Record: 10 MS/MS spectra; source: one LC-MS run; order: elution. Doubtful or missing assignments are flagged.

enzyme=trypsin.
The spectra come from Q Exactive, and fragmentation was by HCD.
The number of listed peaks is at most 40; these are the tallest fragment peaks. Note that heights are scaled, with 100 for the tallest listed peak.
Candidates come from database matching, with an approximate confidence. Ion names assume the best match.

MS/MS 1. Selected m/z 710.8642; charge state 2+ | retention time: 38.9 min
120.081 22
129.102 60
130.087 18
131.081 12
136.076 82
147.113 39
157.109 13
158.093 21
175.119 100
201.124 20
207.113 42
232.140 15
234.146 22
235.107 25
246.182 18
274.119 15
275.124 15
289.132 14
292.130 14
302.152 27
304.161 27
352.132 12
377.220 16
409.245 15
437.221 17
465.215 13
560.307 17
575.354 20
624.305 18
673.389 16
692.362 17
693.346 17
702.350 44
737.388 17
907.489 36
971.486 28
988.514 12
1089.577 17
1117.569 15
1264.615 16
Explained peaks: 175.119 is y1 | 304.161 is y2 | 1264.615 is y10 | 988.514 is b8 | 1117.569 is b9 | 157.109 is y1-H2O | 158.093 is y1-NH3 | 624.305 is y10-NH3^2+ | 971.486 is b8-NH3 | 702.350 is prec-NH3^2+ | 120.081 is immonium F
Matches:
#1 RFEQVITNEER | 75%
#2 another sequence or form | 25%

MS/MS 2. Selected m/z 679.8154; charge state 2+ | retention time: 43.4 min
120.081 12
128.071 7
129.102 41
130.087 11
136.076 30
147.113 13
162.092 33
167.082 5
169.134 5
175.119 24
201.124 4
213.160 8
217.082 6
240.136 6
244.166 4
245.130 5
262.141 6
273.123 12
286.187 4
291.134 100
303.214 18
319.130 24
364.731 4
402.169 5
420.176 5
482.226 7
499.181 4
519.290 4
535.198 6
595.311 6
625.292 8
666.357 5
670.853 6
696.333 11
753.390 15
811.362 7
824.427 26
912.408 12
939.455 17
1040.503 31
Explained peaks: 147.113 is y1 | 303.214 is y2 | 519.290 is y4 | 666.357 is y5 | 753.390 is y6 | 824.427 is y7 | 939.455 is y8 | 1040.503 is y9 | 319.130 is b2 | 420.176 is b3 | 129.102 is y1-H2O | 130.087 is y1-NH3 | 286.187 is y2-NH3 | 402.169 is b3-H2O | 128.071 is a1 | 291.134 is a2 | 217.082 is int. TD | 120.081 is immonium F | 136.076 is immonium Y
Matches:
#1 [Delta:H(2)C(2)]-EYTDASFTDRK | 85%
#2 another sequence or form | 15%
Precursor error: +0.9 ppm; Intensity explained: 67%

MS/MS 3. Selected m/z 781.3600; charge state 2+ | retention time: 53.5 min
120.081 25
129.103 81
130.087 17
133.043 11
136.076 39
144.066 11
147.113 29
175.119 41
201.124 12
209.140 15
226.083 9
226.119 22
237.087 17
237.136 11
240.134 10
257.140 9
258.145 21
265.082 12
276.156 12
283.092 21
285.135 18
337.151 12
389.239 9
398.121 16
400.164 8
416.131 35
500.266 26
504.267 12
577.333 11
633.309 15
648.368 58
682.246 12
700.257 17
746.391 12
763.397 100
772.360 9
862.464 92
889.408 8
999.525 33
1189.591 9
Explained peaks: 175.119 is y1 | 577.333 is y5 | 648.368 is y6 | 763.397 is y7 | 862.464 is y8 | 999.525 is y9 | 500.266 is y9^2+ | 416.131 is b3 | 700.257 is b5 | 400.164 is b6^2+ | 283.092 is b2-H2O | 398.121 is b3-H2O | 682.246 is b5-H2O | 144.066 is a1 | 772.360 is prec-H2O^2+ | 201.124 is int. TV | 209.140 is int. HV-CO | 237.136 is int. HV | 257.140 is int. FH-CO | 285.135 is int. FH | 120.081 is immonium F
Matches:
#1 [Acetyl]-EEDFHVDATTTVR | 70%
#2 another sequence or form | 30%

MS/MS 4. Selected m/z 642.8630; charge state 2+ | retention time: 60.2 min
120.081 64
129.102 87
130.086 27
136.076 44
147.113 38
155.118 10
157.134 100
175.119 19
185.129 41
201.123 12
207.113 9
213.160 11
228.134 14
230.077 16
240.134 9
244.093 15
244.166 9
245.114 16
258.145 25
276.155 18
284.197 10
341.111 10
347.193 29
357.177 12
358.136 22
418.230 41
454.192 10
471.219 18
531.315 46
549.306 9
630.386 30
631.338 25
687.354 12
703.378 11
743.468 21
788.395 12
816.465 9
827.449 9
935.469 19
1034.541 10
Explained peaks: 147.113 is y1 | 276.155 is y2 | 347.193 is y3 | 418.230 is y4 | 531.315 is y5 | 630.386 is y6 | 743.468 is y7 | 185.129 is b2 | 129.102 is y1-H2O | 130.086 is y1-NH3 | 258.145 is y2-H2O | 157.134 is a2 | 213.160 is int. LV | 228.134 is int. LN | 230.077 is int. ND | 244.093 is int. DQ | 284.197 is int. VLA | 357.177 is int. DQL | 358.136 is int. NDQ | 471.219 is int. LNDQ
Matches:
#1 ALNDQLVLAAEK | 99%
Precursor error: +2.3 ppm; Intensity explained: 66%; Specificity: one end was not made by the enzyme

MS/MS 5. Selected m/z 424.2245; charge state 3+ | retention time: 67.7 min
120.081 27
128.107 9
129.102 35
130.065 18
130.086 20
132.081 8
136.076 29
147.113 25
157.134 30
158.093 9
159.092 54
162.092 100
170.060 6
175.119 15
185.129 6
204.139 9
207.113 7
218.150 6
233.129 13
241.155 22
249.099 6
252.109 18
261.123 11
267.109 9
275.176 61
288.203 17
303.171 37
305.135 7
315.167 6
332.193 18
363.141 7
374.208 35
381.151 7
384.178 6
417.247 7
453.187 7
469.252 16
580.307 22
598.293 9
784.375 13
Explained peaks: 147.113 is y1 | 218.150 is y2 | 332.193 is y3 | 469.252 is y4 | 598.293 is y5 | 784.375 is y6 | 303.171 is b2 | 374.208 is b3 | 129.102 is y1-H2O | 130.086 is y1-NH3 | 315.167 is y3-NH3 | 384.178 is y6-NH3^2+ | 275.176 is a2 | 157.134 is int. AI-CO | 185.129 is int. AI | 249.099 is int. EH-H2O | 252.109 is int. HN | 267.109 is int. EH | 363.141 is int. EHN-H2O | 381.151 is int. EHN | 453.187 is int. WEH | 136.076 is immonium Y | 159.092 is immonium W
Matches:
#1 [Delta:H(2)C(2)]-IYAIWEHNAK | 90%
Precursor error: +0.8 ppm; Intensity explained: 60%

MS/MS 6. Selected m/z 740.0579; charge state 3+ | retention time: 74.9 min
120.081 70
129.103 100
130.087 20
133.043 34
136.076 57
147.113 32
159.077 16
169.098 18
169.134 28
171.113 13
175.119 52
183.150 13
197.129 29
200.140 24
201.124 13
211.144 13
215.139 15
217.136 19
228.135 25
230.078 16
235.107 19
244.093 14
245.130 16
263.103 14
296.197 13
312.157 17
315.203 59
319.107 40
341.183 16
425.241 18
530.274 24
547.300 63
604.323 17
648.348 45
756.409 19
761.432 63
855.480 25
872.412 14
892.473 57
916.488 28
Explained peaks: 175.119 is y1 | 547.300 is y4 | 648.348 is y5 | 761.432 is y6 | 892.473 is y7 | 159.077 is b2 | 319.107 is b3 | 756.409 is b7 | 855.480 is b8 | 530.274 is y4-NH3 | 296.197 is int. PVV | 120.081 is immonium F | 133.043 is immonium C(cam)
Matches:
#1 TGC[Carbamidomethyl]LKPVVQDNLMLTPFQR with an M+1 precursor | 98%
Intensity explained: 44%

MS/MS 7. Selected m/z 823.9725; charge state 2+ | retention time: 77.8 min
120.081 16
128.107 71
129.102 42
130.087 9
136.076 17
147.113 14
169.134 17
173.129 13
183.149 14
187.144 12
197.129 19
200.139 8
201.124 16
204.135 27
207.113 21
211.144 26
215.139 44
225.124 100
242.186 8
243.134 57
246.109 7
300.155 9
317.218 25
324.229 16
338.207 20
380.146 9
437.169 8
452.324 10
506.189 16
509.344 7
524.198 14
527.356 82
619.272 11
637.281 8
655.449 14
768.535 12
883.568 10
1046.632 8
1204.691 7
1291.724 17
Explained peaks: 147.113 is y1 | 204.135 is y2 | 317.218 is y3 | 527.356 is y5 | 655.449 is y6 | 768.535 is y7 | 883.568 is y8 | 1046.632 is y9 | 1204.691 is y11 | 1291.724 is y12 | 243.134 is b2 | 129.102 is y1-H2O | 130.087 is y1-NH3 | 225.124 is b2-H2O | 338.207 is b3-H2O | 128.107 is a1 | 215.139 is a2 | 173.129 is int. SI-CO | 183.149 is int. PL-CO | 201.124 is int. SI | 211.144 is int. PL | 242.186 is int. LK | 246.109 is int. SGT | 324.229 is int. PLL | 380.146 is int. TYD | 437.169 is int. GTYD | 452.324 is int. LKPL | 136.076 is immonium Y
Matches:
#1 [Acetyl]-LSISGTYDLKPLLGK | 85%
#2 another sequence or form | 15%
Precursor error: +0.8 ppm; Intensity explained: 82%

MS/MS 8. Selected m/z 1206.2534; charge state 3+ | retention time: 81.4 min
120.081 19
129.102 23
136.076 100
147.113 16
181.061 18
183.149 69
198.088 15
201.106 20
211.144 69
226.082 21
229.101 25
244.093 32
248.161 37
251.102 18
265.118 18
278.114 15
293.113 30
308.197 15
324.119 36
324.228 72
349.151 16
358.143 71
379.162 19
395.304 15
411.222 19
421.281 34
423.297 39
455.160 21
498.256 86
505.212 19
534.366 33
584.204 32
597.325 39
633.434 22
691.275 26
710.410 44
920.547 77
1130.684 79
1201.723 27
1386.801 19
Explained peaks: 147.113 is y1 | 248.161 is y2 | 411.222 is y3 | 498.256 is y4 | 597.325 is y5 | 710.410 is y6 | 920.547 is y8 | 1130.684 is y10 | 1201.723 is y11 | 1386.801 is y13 | 244.093 is b2 | 129.102 is y1-H2O | 226.082 is b2-H2O | 324.119 is b3-NH3 | 455.160 is b4-NH3 | 584.204 is b5-NH3 | 183.149 is int. PL-CO | 201.106 is int. PM-CO | 211.144 is int. PL | 229.101 is int. PM | 251.102 is int. YS | 265.118 is int. YT | 278.114 is int. NY | 293.113 is int. YE | 308.197 is int. PLP | 324.228 is int. LPI | 349.151 is int. YGQ | 358.143 is int. PME | 421.281 is int. PLPI | 423.297 is int. PILV | 505.212 is int. PMEF | 534.366 is int. PLPIL | 633.434 is int. PLPILV | 691.275 is int. PMEFAD | 120.081 is immonium F | 136.076 is immonium Y
Matches:
#1 QDPMEFADKFLYEYSSNYGQAPLPILVSYTK with an M+2 precursor | 80%
#2 QDPMEFADKFLYEYSSN[Deamidated]YGQAPLPILVSYTK with an M+1 precursor | 10%

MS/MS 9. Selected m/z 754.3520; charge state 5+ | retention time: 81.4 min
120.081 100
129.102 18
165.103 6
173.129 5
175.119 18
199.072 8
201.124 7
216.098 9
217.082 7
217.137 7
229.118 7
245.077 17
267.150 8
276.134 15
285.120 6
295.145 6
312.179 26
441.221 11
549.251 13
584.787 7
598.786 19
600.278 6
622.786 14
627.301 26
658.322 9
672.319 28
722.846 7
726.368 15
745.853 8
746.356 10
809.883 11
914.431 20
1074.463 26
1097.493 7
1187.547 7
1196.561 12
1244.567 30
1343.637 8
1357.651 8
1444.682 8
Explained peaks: 175.119 is y1 | 312.179 is y2 | 441.221 is y3 | 627.301 is y4 | 726.368 is y5 | 914.431 is y7 | 1074.463 is y8 | 1187.547 is y9 | 1244.567 is y10 | 622.786 is y10^2+ | 1357.651 is y11 | 1444.682 is y12 | 722.846 is y12^2+ | 1097.493 is b9 | 549.251 is b9^2+ | 1196.561 is b10 | 598.786 is b10^2+ | 1343.637 is b11 | 672.319 is b11^2+ | 745.853 is b12^2+ | 809.883 is b13^2+ | 173.129 is int. SL-CO | 199.072 is int. ES-H2O | 201.124 is int. SL | 216.098 is int. SQ | 217.082 is int. ES | 229.118 is int. ID | 245.077 is int. ED | 267.150 is int. FF-CO | 276.134 is int. FQ | 295.145 is int. FF | 120.081 is immonium F | 746.356 is b12^2+ isotope
Matches:
#1 VKDMEHLEDVFFQMIDESQSLGLC[Carbamidomethyl]GMVWEHR with an M+2 precursor | 98%
Intensity explained: 90%

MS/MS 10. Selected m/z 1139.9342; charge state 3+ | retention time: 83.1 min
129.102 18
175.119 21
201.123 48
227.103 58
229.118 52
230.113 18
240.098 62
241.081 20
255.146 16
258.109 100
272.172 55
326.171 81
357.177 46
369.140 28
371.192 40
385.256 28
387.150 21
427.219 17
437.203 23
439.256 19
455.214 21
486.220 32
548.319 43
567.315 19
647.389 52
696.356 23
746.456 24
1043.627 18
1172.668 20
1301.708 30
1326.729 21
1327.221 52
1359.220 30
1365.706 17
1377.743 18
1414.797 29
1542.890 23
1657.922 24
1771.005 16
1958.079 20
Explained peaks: 175.119 is y1 | 272.172 is y2 | 385.256 is y3 | 548.319 is y4 | 647.389 is y5 | 746.456 is y6 | 1365.706 is y11 | 229.118 is b2 | 357.177 is b3 | 486.220 is b4 | 255.146 is y2-NH3 | 1043.627 is y9-CH4SO | 1172.668 is y10-CH4SO | 1301.708 is y11-CH4SO | 1414.797 is y12-CH4SO | 1542.890 is y13-CH4SO | 1657.922 is y14-CH4SO | 1771.005 is y15-CH4SO | 201.123 is a2 | 326.171 is int. PEV | 369.140 is int. EQE-H2O | 371.192 is int. QEL | 387.150 is int. EQE | 427.219 is int. TPEV | 439.256 is int. PEVL | 567.315 is int. PEVLQ | 696.356 is int. PEVLQE
Matches:
#1 VEQELTPEVLQEWLDKLEETM[Oxidation]LVVYLPR with an M+2 precursor | 85%
#2 another sequence or form | 15%
Intensity explained: 65%